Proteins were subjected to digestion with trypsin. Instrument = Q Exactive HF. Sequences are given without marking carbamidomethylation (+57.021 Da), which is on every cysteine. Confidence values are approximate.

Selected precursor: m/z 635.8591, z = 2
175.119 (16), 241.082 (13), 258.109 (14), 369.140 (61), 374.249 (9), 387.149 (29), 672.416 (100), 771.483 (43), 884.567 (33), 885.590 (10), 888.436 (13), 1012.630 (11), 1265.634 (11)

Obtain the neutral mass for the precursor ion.
With 1.00728 as the proton mass, (m/z − 1.00728) × 2 = 1269.704 Da.

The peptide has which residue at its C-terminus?
Arginine, R.

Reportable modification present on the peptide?
None to report.

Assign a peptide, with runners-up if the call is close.
EEQLVGQIAKR
Match confidence: 99%

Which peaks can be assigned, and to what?
175.119  y1+
374.249  y3+
672.416  y6+
771.483  y7+
884.567  y8+
1012.630  y9+
387.149  b3+
241.082  b2-H2O+
369.140  b3-H2O+
258.109  internal-EQ